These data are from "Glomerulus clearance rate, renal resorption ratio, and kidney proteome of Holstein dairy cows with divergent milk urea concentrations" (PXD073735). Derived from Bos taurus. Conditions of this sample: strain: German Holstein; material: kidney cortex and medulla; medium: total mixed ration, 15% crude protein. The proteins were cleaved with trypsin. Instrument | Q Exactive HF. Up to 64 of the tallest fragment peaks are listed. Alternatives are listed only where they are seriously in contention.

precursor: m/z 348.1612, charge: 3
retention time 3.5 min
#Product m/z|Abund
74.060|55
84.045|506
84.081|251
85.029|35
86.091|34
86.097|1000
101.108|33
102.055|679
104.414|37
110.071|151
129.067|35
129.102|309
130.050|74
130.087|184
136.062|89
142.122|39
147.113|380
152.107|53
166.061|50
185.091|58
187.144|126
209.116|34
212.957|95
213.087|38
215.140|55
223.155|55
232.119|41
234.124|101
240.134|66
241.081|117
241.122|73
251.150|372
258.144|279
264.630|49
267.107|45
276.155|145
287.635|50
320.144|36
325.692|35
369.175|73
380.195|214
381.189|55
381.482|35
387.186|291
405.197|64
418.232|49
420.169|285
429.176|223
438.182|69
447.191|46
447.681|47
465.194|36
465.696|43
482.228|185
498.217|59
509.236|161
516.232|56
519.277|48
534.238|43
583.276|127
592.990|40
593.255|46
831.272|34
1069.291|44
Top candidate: LHEEEEEK
Match confidence: 99%
Formula: C43H67N11O19
Calculated monoisotopic mass: 1041.4615 Da
Intensity explained: 64%
Bonds covered: 7 of 7
Organism: Bos taurus
Ions assigned: {"y1^2": 74.06, "imm. E-18": 84.05, "imm. K-17": 84.08, "imm. L/I": 86.10, "imm. K": 101.11, "imm. E": 102.06, "imm. H": 110.07, "y1-18": 129.10, "y1-17": 130.09, "y1": 147.11, "a2": 223.16, "b2": 251.15, "y2-18": 258.14, "HE internal": 267.11, "y2": 276.16, "b3": 380.20, "y3-18": 387.19, "y3": 405.20, "y7^2": 465.19, "b4": 509.24, "y4-18": 516.23, "y4": 534.24}